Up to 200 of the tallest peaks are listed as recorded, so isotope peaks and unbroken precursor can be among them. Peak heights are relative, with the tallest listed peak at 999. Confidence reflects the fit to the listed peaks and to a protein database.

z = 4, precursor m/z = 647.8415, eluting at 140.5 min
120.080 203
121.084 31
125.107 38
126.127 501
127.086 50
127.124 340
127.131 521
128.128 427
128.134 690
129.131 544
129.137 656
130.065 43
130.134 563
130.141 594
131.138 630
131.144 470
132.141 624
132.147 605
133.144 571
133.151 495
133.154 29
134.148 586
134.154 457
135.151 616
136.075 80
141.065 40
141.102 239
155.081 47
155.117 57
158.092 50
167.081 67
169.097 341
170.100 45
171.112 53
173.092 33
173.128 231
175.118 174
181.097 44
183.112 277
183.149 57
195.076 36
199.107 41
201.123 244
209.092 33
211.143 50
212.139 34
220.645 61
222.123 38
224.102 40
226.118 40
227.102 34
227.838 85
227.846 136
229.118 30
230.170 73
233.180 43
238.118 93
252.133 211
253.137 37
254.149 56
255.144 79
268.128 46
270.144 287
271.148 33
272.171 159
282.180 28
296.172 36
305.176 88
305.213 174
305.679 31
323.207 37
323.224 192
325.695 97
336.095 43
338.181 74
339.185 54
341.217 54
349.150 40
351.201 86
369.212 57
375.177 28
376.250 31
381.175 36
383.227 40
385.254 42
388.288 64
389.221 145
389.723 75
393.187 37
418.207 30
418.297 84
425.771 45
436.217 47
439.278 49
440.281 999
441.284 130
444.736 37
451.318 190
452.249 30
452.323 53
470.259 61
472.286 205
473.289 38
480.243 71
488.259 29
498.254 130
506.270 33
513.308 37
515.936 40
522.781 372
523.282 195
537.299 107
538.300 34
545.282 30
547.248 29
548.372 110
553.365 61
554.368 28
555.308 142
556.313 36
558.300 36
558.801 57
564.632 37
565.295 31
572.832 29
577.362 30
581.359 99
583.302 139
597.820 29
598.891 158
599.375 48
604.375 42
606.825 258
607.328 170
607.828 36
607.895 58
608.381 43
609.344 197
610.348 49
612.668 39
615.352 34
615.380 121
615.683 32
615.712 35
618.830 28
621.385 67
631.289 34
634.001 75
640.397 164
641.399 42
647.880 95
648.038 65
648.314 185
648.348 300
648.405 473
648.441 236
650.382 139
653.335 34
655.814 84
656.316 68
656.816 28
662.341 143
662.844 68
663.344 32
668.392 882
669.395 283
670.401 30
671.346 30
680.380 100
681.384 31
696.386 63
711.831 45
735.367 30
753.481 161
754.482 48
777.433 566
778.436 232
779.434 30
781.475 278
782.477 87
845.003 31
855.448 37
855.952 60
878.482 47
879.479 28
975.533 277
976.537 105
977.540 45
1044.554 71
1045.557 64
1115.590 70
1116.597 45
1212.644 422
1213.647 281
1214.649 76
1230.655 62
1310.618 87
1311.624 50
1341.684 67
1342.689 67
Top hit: [TMTpro]-LSYLPATVEPAS[Phospho]PTPAHSLPR
Match confidence: 99%
Modifications: a TMTpro tag on the N-terminus and phosphorylation on S12
Elemental formula: C108[13C]7H184N27[15N]2O36P
Calculated monoisotopic mass: 2587.3372 Da
Bond coverage: 13 of 20
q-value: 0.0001
From protein: Sphingosine kinase 2 (SPHK2, Q9NRA0)
Taxon: Homo sapiens
Precursor neutral mass: 2587.337 Da
Peak assignments: 175.118 is y1 +R; 272.171 is y2 +P; 385.254 is y3 +L; 472.286 is y4 +S; 609.344 is y5 +H; 305.176 is y5^2; 680.380 is y6 +A; 777.433 is y7 +P; 389.221 is y7^2; 878.482 is y8 +T; 975.533 is y9 +P; 1310.618 is y12 +PAS[Phospho]; 655.814 is y12^2; 418.297 is b1 +[TMTpro]-L; 668.392 is b3 +SY; 781.475 is b4 +L; 158.092 is y1-17; 255.144 is y2-17; 296.172 is y5-18^2; 1044.554 is y10-98; 522.781 is y10-98^2; 1115.590 is y11-98; 558.300 is y11-98^2; 1212.644 is y12-98; 606.825 is y12-98^2; 1341.684 is y13-98; 671.346 is y13-98^2; 855.448 is y17-98^2; 650.382 is b3-18; 640.397 is a3; 753.481 is a4; 141.102 is PA-28 internal; 155.081 is AT-18 internal; 169.097 is PA internal; 171.112 is PT-28 internal; 173.092 is AT internal; 173.128 is TV-28 internal; 181.097 is PT-18 internal; 183.112 is TV-18 internal; 183.149 is LP-28 internal; 199.107 is PT internal; 201.123 is TV internal; 209.092 is EP-18 internal; 211.143 is LP internal; 227.102 is EP internal; 229.118 is VE internal; 252.133 is PAT-18 internal; 270.144 is PAT internal; 282.180 is LPA internal; 336.095 is PAS[Phospho] internal; 338.181 is HSL internal; 369.212 is PATV internal; 383.227 is LPAT internal; 393.187 is PAHS internal; 498.254 is PATVE internal; 506.270 is PAHSL internal; 136.075 is Y immonium; 305.213 is whole tag; 126.127 is reporter ion; 127.124 is reporter ion; 127.131 is reporter ion; 128.128 is reporter ion; 128.134 is reporter ion; 129.131 is reporter ion; 129.137 is reporter ion; 130.134 is reporter ion; 130.141 is reporter ion; 131.138 is reporter ion; 131.144 is reporter ion; 132.141 is reporter ion; 132.147 is reporter ion; 133.144 is reporter ion; 133.151 is reporter ion; 133.154 is reporter ion; 134.148 is reporter ion; 134.154 is reporter ion; 135.151 is reporter ion; 170.100 is PA internal+i; 253.137 is PAT-18 internal+i; 271.148 is PAT internal+i; 305.679 is y5^2+i; 389.723 is y7^2+i; 473.289 is y4+i; 523.282 is y10-98^2+i; 607.328 is y12-98^2+i; 607.828 is y12-98^2+2i; 610.348 is y5+i; 641.399 is a3+i; 656.316 is y12^2+i; 656.816 is y12^2+2i; 669.395 is b3+i; 670.401 is b3+2i; 681.384 is y6+i; 754.482 is a4+i; 778.436 is y7+i; 779.434 is y7+2i; 782.477 is b4+i; 855.952 is y17-98^2+i; 879.479 is y8+i; 976.537 is y9+i; 977.540 is y9+2i; 1045.557 is y10-98+i; 1116.597 is y11-98+i; 1213.647 is y12-98+i; 1214.649 is y12-98+2i; 1311.624 is y12+i; 1342.689 is y13-98+i

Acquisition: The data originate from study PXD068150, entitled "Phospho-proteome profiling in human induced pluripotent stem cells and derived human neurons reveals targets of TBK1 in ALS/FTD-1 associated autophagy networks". The sample was prepared from Homo sapiens. Sample conditions: method: TMTpro 18-plex, Orbitrap HCD MS2. Proteins were subjected to digestion with trypsin. Note that fragmentation was by HCD.